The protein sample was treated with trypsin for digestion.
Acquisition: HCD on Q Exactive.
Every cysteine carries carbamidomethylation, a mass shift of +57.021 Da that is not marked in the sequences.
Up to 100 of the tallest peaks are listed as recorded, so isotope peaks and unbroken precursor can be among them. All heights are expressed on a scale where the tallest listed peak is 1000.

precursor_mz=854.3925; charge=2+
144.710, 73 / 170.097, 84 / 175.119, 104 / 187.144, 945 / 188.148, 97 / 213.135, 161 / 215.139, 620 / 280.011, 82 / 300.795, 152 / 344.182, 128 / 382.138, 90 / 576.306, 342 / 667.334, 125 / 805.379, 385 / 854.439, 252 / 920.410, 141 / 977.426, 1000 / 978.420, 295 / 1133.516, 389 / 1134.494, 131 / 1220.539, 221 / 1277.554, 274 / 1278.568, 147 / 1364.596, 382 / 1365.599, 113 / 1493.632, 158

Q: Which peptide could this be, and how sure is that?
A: TLESGSGVGDGGDSGSGLR (99%)

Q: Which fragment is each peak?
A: y1 175.119, y6 576.306, y9 805.379, y10 920.410, y11 977.426, y13 1133.516, y14 1220.539, y15 1277.554, y16 1364.596, y17 1493.632, b2 215.139, b3 344.182, a2 187.144, a2+i 188.148, y15+i 1278.568, y16+i 1365.599

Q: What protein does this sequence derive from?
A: 55 kDa erythrocyte membrane protein (Mpp1, Q6F6B2), residues 2 to 20.

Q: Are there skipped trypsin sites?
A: It has none.

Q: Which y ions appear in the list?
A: y1, y6, y9, y10, y11, y13, y14, y15, y16 and y17.

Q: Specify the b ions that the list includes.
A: b2 and b3.